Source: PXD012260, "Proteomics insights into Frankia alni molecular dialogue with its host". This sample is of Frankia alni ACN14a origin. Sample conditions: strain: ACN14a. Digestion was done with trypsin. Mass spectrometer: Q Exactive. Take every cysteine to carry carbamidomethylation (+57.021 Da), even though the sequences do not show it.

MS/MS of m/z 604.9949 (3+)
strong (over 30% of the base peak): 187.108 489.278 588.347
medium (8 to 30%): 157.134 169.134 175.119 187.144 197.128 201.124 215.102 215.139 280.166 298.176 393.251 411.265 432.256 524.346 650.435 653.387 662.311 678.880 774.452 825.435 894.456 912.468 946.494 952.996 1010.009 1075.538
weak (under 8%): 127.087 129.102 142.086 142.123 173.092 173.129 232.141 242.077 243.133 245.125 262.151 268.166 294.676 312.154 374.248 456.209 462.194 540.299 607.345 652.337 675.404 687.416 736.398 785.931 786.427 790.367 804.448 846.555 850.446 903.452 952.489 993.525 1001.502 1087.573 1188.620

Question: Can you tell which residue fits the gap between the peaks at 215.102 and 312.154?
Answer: A gap of 97.052 fits proline (P), residue mass 97.053.

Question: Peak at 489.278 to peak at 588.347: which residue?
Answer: Gap of 99.069 observed, consistent with residue mass 99.068 for valine (V).

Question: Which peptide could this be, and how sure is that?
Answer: DVPVTIIEGDSVVGGISR
Match probability: 0.99

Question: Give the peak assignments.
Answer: 169.13 = internal-VP-CO, 173.13 = internal-VT-CO, 175.12 = y1, 187.11 = a2, 187.14 = internal-TI-CO, 197.13 = internal-VP, 201.12 = internal-VT, 215.10 = b2, 215.14 = internal-TI, 243.13 = internal-IE, 245.13 = y2-NH3, 262.15 = y2, 280.17 = internal-PVT-H2O, 294.68 = y6(2+), 298.18 = internal-PVT, 312.15 = b3, 432.26 = y4, 489.28 = y5, 524.35 = internal-PVTII, 588.35 = y6, 607.35 = b6-H2O, 653.39 = internal-PVTIIE, 687.42 = y7, 774.45 = y8, 946.49 = y10, 1075.54 = y11, 1188.62 = y12

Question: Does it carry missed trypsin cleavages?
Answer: The peptide contains none.

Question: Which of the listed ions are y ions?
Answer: y1, y2, y4, y5, y6, y7, y8, y10, y11 and y12.

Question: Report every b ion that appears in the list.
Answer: b2 and b3.

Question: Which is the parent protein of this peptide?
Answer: Adrenodoxin reductase (FRAAL2849, Q0RLW0), residues 27 to 44.